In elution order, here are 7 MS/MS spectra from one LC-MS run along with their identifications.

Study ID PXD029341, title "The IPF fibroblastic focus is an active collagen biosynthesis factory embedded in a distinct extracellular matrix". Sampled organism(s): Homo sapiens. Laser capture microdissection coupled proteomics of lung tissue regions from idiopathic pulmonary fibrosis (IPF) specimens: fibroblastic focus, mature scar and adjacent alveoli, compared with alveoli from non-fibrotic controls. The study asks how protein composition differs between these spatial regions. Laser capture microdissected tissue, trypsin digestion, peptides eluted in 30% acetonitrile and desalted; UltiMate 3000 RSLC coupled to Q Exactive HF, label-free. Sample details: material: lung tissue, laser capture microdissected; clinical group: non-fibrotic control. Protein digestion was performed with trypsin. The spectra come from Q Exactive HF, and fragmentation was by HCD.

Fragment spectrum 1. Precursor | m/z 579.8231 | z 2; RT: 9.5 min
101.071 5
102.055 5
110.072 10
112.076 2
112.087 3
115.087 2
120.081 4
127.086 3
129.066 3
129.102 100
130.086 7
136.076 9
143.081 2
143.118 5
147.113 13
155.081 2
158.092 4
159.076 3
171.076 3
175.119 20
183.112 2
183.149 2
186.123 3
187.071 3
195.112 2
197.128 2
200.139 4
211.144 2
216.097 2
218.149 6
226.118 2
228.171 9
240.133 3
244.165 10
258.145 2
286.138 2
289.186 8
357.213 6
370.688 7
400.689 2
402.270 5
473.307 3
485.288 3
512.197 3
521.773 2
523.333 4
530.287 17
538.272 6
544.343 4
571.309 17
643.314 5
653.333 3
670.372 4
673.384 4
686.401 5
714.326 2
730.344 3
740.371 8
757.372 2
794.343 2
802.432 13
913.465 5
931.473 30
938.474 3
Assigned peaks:
  147.113 y1
  218.149 y2
  289.186 y3
  402.270 y4
  473.307 y5
  544.343 y6
  673.384 y7
  802.432 y8
  931.473 y9
  530.287 y10²⁺
  228.171 b2
  357.213 b3
  757.372 b7
  129.102 y1-H2O
  130.086 y1-NH3
  200.139 y2-H2O
  913.465 y9-H2O
  521.773 y10-NH3²⁺
  211.144 b2-NH3
  571.309 precursor-NH3²⁺
  102.055 imm(E)
Match: VKEEEAALAAK
Probability correct: 0.99
Calculated monoisotopic mass: 1157.6292 Da | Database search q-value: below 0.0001 | Taxon: Homo sapiens

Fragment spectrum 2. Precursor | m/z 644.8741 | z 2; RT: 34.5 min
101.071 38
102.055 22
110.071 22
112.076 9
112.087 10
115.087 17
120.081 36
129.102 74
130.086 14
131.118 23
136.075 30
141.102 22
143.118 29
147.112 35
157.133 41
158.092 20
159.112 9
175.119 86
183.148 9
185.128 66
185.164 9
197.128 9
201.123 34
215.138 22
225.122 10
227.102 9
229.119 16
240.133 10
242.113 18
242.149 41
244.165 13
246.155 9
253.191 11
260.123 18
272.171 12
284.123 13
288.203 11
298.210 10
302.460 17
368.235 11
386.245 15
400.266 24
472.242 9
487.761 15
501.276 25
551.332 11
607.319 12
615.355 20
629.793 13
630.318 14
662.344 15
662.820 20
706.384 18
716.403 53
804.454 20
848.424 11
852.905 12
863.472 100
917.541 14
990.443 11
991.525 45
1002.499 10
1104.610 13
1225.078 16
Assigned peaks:
  175.119 y1
  400.266 y3
  615.355 y5
  716.403 y6
  863.472 y7
  991.525 y8
  1104.610 y9
  185.128 b2
  298.210 b3
  158.092 y1-NH3
  157.133 a2
  101.071 imm(Q)
  112.087 imm(R-NH3)
  120.081 imm(F)
Match: LALQFTTNPKR
Probability correct: 0.99
Calculated monoisotopic mass: 1287.7299 Da | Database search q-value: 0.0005 | Taxon: Homo sapiens

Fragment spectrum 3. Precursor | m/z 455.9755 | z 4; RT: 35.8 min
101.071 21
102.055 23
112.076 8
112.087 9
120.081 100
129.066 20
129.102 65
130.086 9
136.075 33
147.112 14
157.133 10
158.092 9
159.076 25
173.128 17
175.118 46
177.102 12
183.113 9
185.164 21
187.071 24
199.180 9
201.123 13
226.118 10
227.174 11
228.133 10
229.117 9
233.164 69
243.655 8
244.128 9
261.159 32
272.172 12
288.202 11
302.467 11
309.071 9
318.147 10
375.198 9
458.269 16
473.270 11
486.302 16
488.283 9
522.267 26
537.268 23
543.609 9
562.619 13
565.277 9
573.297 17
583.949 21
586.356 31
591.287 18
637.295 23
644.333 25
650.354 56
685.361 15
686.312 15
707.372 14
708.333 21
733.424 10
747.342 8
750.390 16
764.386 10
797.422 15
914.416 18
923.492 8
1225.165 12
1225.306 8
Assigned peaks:
  175.118 y1
  288.202 y2
  522.267 y4
  637.295 y5
  708.333 y6
  583.949 y15³⁺
  129.066 b2
  158.092 y1-NH3
  458.269 y4-CH4SO
  573.297 y5-CH4SO
  644.333 y6-CH4SO
  101.071 a2
  102.055 imm(E)
  112.087 imm(R-NH3)
Match: AGEVERDLDKADSM(ox)IR
Probability correct: 0.90
Calculated monoisotopic mass: 1819.8734 Da | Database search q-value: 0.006 | Taxon: Homo sapiens

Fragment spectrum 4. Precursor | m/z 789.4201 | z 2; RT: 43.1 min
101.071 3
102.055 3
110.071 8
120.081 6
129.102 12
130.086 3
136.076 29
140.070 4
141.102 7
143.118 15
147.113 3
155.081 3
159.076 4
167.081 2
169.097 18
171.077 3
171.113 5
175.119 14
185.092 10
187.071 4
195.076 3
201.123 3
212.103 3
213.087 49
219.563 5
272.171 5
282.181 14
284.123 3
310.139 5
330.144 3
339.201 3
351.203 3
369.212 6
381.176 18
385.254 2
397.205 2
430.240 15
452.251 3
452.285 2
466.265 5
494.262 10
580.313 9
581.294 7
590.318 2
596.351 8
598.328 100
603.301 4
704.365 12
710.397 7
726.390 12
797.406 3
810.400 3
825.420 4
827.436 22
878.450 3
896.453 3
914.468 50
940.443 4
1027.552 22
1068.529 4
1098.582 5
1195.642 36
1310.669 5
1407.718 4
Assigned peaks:
  175.119 y1
  430.240 y4
  598.328 y6
  726.390 y7
  827.436 y8
  914.468 y9
  1027.552 y10
  1098.582 y11
  1195.642 y12
  1310.669 y13
  1407.718 y14
  704.365 y14²⁺
  171.113 b2
  896.453 y9-H2O
  143.118 a2
  141.102 internal PA-CO
  159.076 internal AS
  169.097 internal PA
  185.092 internal PD-CO
  201.123 internal LS
  213.087 internal PD
  282.181 internal PAL
  284.123 internal DPA
  310.139 internal PDP
  369.212 internal PALS
  381.176 internal PDPA
  397.205 internal DPAL
  494.262 internal PDPAL
  581.294 internal PDPALS
  101.071 imm(Q)
Match: GLPDPALSTQPAPASR
Probability correct: 0.99
Calculated monoisotopic mass: 1576.8209 Da | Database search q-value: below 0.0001 | Taxon: Homo sapiens

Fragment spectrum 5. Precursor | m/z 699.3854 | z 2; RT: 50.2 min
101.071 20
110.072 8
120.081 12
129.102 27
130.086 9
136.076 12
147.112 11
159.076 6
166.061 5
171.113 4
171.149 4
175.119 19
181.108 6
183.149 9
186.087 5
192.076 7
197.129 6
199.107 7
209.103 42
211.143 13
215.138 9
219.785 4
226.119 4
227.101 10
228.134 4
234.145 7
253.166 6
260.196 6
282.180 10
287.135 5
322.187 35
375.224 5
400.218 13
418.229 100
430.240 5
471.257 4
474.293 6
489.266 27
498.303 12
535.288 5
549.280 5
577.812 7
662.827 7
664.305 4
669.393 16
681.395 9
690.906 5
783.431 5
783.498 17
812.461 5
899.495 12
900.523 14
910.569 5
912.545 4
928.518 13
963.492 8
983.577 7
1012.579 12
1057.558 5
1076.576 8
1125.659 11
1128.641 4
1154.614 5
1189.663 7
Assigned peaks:
  175.119 y1
  549.280 y4
  664.305 y5
  963.492 y8
  1076.576 y9
  1189.663 y10
  209.103 b2
  322.187 b3
  812.461 y7-CH4SO
  899.495 y8-CH4SO
  1012.579 y9-CH4SO
  1125.659 y10-CH4SO
  181.108 a2
  101.071 imm(Q)
  110.072 imm(H)
Match: AHLLSLVDVM(ox)QR
Probability correct: 0.90
Calculated monoisotopic mass: 1396.7497 Da | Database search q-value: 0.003 | Taxon: Homo sapiens

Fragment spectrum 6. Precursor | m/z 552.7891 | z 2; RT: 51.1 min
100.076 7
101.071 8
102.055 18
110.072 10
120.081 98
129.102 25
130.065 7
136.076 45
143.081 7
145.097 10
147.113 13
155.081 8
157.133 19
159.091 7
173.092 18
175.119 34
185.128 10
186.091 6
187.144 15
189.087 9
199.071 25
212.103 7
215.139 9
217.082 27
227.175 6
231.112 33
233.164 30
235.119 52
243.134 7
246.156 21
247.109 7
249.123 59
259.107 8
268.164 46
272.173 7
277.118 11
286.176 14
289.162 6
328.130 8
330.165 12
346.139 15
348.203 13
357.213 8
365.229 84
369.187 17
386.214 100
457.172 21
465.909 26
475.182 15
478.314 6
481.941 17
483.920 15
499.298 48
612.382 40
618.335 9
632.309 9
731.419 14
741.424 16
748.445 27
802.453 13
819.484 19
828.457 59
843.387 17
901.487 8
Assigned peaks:
  175.119 y1
  289.162 y2
  386.214 y3
  499.298 y4
  612.382 y5
  741.424 y6
  828.457 y7
  277.118 b2
  369.187 y3-NH3
  259.107 b2-H2O
  346.139 b3-H2O
  475.182 b4-H2O
  102.055 a1
  249.123 a2
  330.165 internal SEL
  120.081 imm(F)
Match: EFSELLPNR
Probability correct: 0.99
Calculated monoisotopic mass: 1103.5611 Da | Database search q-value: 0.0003 | Taxon: Homo sapiens

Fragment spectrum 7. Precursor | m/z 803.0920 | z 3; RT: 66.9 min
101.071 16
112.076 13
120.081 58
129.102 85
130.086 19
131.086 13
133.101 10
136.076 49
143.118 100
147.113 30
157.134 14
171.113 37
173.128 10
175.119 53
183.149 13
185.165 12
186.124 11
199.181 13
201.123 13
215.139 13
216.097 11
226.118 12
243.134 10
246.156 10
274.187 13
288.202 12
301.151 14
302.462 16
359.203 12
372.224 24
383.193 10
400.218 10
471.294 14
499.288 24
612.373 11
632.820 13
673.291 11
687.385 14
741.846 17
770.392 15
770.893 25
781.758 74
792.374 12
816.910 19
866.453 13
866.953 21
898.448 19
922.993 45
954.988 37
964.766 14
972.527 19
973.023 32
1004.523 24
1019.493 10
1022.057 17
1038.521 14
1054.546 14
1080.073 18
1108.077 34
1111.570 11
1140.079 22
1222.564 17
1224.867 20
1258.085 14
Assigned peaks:
  175.119 y1
  741.846 y13²⁺
  792.374 y14²⁺
  898.448 y16²⁺
  954.988 y17²⁺
  1004.523 y18²⁺
  1111.570 y20²⁺
  1140.079 y21²⁺
  186.124 b2
  301.151 b3
  400.218 b4
  499.288 b5
  612.373 b6
  359.203 y3-CH4SO
  1019.493 y10-CH4SO
  1222.564 y11-NH3
  866.453 y16-CH4SO²⁺
  922.993 y17-CH4SO²⁺
  972.527 y18-CH4SO²⁺
  383.193 b4-NH3
  1108.077 b21-H2O²⁺
  372.224 a4
  471.294 a5
  781.758 precursor-CH4SO³⁺
  120.081 imm(F)
  866.953 y16-CH4SO²⁺ iso1
  973.023 y18-CH4SO²⁺ iso1
Match: KGDVVIVLTGWRPGSGFTNTM(ox)R
Probability correct: 0.90
Calculated monoisotopic mass: 2406.2478 Da | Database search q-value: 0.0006 | Taxon: Homo sapiens